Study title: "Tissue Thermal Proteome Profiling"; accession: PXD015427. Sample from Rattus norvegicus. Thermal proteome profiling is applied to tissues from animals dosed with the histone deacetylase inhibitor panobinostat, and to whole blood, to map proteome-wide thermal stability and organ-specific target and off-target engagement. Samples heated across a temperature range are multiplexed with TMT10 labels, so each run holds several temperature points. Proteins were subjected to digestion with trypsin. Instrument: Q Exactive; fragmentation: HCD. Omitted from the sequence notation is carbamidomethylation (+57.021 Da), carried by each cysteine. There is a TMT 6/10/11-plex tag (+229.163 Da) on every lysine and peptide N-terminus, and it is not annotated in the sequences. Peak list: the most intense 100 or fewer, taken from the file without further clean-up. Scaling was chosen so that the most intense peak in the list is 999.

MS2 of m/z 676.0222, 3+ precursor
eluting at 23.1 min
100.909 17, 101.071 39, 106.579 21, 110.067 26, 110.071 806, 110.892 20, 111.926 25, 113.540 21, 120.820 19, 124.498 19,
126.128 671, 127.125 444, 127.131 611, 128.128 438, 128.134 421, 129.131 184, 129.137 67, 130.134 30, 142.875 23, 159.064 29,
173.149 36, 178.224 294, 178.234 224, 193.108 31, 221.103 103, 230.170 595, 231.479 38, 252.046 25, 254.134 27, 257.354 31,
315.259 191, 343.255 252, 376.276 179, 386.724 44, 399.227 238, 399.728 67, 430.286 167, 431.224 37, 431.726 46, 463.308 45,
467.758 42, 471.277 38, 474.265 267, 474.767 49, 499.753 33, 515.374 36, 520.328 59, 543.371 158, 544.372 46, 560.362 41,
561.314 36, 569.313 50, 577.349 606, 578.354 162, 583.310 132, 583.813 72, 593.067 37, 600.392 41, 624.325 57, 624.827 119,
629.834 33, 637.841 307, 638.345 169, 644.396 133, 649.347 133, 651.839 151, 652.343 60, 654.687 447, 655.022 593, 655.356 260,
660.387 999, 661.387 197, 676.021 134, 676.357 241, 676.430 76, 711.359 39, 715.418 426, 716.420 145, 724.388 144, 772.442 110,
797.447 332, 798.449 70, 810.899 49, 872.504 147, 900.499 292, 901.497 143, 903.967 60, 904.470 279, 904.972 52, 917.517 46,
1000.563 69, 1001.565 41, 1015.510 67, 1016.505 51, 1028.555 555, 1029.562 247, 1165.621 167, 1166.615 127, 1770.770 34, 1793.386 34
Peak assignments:
376.276: y1 +K
463.308: y2 +S
520.328: y3 +G
577.349: y4 +G
724.388: y5 +M(ox)
431.224: y6 2+ +H
499.753: y7 2+ +H
343.255: b1 +L
430.286: b2 +S
543.371: b3 +I
600.392: b4 +G
715.418: b5 +D
772.442: b6 +G
900.499: b7 +Q
1028.555: b8 +Q
1165.621: b9 +H
583.310: b9 2+
651.839: b10 2+ +H
660.387: y5-CH4SO
797.447: y6-CH4SO
399.227: y6-CH4SO 2+
467.758: y7-CH4SO 2+
315.259: a1
515.374: a3
872.504: a7
1000.563: a8
654.687: precursor-CH4SO 3+
676.021: precursor 3+
101.071: Q immonium
110.071: H immonium
230.170: tag ion
126.128: tag reporter
127.125: tag reporter
127.131: tag reporter
128.128: tag reporter
128.134: tag reporter
129.131: tag reporter
129.137: tag reporter
130.134: tag reporter
399.728: y6-CH4SO 2+ 13C
544.372: b3 13C
578.354: y4 13C
583.813: b9 2+ 13C
652.343: b10 2+ 13C
655.022: precursor-CH4SO 3+ 13C
655.356: precursor-CH4SO 3+ 13C2
661.387: y5-CH4SO 13C
676.357: precursor 3+ 13C
716.420: b5 13C
798.449: y6-CH4SO 13C
901.497: b7 13C
1001.565: a8 13C
1029.562: b8 13C
1166.615: b9 13C
Rank 1: LSIGDGQQHHM(ox)GGSK (prob. 99%)
PTMs: oxidation on M11 | Chemical formula: C79[13C]8H142N24[15N]2O27S | Error: -1.0 ppm | Explained intensity: 79% | Backbone bonds with an ion: 14 of 14 | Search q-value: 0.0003 | Source protein: Fibrinogen gamma chain (Fgg, P02680) | Position in protein: 418-432 | Species: Rattus norvegicus | Observed mass: 2025.045 Da | Residues whose order the peaks leave open: none